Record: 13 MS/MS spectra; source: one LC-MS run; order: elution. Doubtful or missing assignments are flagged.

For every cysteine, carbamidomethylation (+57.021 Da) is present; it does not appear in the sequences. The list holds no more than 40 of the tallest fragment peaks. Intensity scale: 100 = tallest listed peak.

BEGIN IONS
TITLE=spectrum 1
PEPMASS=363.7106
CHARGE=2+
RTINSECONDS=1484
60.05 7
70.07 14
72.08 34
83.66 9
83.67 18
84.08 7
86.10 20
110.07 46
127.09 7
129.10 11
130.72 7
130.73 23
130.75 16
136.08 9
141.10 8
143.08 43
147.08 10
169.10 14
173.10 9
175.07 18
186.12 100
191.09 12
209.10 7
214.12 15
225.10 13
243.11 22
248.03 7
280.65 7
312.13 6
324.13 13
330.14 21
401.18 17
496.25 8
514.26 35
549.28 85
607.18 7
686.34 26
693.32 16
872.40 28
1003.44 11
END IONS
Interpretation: unknown
Measured neutral mass: 725.407 Da

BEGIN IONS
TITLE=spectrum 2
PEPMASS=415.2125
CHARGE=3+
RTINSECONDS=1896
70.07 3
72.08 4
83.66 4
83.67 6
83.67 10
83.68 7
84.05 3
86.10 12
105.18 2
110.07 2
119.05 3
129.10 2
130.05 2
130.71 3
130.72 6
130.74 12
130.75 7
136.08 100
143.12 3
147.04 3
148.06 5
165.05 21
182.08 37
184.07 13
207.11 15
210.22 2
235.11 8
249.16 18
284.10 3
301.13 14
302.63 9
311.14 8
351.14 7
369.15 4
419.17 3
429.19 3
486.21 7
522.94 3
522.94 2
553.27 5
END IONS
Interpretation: unidentified
Measured neutral mass: 1242.616 Da

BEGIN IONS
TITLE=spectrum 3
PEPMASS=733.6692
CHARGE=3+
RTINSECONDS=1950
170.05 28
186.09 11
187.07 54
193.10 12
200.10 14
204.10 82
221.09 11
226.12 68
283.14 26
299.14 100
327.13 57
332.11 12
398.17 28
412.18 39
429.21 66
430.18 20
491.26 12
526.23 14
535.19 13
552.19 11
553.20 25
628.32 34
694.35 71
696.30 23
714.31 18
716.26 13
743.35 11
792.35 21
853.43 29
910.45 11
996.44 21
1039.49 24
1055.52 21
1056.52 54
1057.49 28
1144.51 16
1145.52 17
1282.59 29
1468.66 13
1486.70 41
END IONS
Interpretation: YYAQTSPQGM(ox)PQHPPAPQGQ (probable)
Theoretical neutral mass: 2197.9851 Da
Bonds covered: 9 of 19
Protein match: Far upstream element-binding protein 1 (FUBP1, Q96AE4)
Residues: 625-644
Organism: Homo sapiens
Measured neutral mass: 2197.986 Da
Stretches of unproven order: T5-S6, P7-G9, P11-H13, P14-A16, P17-Q18, G19-Q20
Identified fragments:
m/z 299.14: a(2)
m/z 204.10: y(2)
m/z 694.35: y(7)
m/z 226.12: internal PQ
m/z 429.21: y(4)
m/z 327.13: b(2)
m/z 1056.52: y(10)
m/z 187.07: y(2)-NH3
m/z 412.18: y(4)-NH3
m/z 628.32: internal PQHPPA
m/z 398.17: b(3)
m/z 283.14: internal PQG
m/z 1039.49: y(10)-NH3
m/z 696.30: b(6)-H2O
m/z 996.44: b(9)
m/z 430.18: internal PQGM(ox)
m/z 714.31: b(6)
m/z 200.10: internal AQ
m/z 526.23: b(4)
m/z 1468.66: y(14)-NH3
m/z 491.26: internal PPAPQ
m/z 186.09: y(2)-H2O
m/z 743.35: y(14)^2+

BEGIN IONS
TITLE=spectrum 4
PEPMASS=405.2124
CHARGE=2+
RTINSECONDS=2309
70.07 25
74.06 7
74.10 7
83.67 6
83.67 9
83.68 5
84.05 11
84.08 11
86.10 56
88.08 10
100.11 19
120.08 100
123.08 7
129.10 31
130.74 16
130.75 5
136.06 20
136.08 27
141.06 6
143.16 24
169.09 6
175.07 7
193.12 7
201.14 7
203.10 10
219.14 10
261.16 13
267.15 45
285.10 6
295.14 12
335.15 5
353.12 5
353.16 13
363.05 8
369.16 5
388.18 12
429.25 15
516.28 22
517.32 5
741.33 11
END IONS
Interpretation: no peptide assigned
Measured neutral mass: 808.410 Da

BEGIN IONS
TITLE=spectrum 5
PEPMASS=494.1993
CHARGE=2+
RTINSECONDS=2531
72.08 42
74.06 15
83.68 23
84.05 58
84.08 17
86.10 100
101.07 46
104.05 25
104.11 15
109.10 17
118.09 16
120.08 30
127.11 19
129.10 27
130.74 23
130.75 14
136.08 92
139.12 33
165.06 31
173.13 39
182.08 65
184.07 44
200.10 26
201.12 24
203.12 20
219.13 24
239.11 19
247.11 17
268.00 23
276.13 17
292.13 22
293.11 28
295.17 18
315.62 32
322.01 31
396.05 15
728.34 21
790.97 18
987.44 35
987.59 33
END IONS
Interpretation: MQESMAQY (uncertain)
Measured neutral mass: 986.384 Da
Identified fragments:
m/z 136.08: imm(Y)
m/z 182.08: y(1)
m/z 84.05: imm(E-H2O)
m/z 101.07: imm(Q)
m/z 293.11: y(2)-NH3
m/z 104.05: imm(M)
m/z 292.13: y(2)-H2O

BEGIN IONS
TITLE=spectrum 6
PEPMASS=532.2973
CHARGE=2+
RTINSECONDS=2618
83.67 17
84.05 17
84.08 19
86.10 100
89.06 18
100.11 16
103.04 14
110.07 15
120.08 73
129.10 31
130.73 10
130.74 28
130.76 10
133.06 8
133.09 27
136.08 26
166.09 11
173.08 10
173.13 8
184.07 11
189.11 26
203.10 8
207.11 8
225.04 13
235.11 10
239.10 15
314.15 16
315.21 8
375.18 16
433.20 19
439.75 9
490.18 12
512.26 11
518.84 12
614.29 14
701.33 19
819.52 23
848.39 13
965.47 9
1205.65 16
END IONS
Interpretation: no confident match
Measured neutral mass: 1062.580 Da

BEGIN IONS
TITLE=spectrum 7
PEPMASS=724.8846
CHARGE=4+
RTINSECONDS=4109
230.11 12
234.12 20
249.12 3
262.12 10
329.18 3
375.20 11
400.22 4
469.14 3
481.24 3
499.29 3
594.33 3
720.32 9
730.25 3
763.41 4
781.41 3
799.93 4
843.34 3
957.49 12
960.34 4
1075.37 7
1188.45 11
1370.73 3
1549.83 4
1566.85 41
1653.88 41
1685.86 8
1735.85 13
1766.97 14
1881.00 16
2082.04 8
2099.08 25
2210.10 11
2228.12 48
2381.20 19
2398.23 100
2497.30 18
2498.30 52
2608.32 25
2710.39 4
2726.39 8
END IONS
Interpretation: unassigned
Measured neutral mass: 2895.509 Da

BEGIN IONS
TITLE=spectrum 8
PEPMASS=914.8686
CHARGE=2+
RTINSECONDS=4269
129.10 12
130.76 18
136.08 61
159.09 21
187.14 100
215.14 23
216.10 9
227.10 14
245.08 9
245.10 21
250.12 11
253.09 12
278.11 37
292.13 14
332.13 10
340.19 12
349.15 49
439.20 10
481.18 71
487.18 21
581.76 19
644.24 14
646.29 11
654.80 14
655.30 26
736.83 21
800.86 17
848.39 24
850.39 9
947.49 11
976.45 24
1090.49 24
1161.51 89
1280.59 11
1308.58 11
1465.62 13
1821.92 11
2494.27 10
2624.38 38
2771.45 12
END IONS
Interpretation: NYAYPYSYYYPMSM(ox) (favoured) or NYAYPYSYYYPM(ox)SM (outside chance)
Protein match: Leukocyte receptor cluster member 8 (LENG8, Q96PV6)
Residues: 94-107
Organism: Homo sapiens
Measured neutral mass: 1827.723 Da
Identified fragments for the leading candidate:
m/z 481.18: y(4)
m/z 136.08: imm(Y)
m/z 349.15: b(3)
m/z 278.11: b(2)
m/z 644.24: y(5)
m/z 253.09: y(2)
m/z 250.12: a(2)
m/z 332.13: b(3)-NH3

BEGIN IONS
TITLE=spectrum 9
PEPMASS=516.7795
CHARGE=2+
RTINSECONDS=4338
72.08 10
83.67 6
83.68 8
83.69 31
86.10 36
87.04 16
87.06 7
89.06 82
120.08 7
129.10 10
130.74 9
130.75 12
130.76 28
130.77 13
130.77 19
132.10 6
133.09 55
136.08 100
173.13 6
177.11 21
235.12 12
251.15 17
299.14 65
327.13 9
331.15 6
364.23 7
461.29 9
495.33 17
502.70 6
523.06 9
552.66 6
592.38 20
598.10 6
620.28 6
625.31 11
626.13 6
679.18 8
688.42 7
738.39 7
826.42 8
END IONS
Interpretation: not identified
Measured neutral mass: 1031.544 Da

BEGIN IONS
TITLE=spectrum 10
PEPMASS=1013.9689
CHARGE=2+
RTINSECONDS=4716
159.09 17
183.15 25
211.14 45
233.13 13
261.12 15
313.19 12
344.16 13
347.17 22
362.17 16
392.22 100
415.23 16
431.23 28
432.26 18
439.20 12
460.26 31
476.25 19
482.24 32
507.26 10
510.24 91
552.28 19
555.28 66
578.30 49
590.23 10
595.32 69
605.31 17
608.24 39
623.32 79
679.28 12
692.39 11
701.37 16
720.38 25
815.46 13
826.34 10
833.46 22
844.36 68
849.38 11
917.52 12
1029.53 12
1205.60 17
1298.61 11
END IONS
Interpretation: none found
Measured neutral mass: 2025.923 Da

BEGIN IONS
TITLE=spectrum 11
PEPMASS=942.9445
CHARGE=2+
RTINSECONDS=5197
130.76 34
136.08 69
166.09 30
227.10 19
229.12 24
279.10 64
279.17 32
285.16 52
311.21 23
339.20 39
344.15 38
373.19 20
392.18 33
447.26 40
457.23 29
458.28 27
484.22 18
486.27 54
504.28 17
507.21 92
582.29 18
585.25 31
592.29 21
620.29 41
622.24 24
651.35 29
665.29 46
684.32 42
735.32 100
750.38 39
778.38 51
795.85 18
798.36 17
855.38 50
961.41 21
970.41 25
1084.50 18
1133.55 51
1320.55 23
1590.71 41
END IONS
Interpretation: unknown
Measured neutral mass: 1883.874 Da

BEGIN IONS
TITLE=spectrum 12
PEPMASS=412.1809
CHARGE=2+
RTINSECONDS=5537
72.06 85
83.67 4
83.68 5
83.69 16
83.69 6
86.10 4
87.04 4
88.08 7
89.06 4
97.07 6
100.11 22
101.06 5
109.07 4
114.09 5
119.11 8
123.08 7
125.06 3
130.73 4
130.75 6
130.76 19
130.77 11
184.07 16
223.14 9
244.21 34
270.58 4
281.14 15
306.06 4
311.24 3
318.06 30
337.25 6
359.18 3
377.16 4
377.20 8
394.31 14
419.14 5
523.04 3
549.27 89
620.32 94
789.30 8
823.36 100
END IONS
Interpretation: no confident match
Measured neutral mass: 822.347 Da

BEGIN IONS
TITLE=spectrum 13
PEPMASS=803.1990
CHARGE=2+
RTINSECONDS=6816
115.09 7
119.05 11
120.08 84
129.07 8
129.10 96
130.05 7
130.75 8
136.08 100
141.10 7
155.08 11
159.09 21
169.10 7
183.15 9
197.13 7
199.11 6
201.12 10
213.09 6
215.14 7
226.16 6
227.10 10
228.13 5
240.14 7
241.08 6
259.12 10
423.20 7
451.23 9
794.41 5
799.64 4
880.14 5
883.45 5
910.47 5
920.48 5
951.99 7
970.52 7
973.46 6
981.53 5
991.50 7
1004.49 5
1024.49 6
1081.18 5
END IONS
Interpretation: no reliable match
Measured neutral mass: 1604.383 Da

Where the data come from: The origin of the sample is Homo sapiens. Conditions of this sample: strain: Fibro-iPSC; material: cells; treatment: untreated; extract: MHC class I immunoprecipitation (W6/32). The analysis was done without digesting the sample with a protease. Analysis was carried out on Q Exactive HF.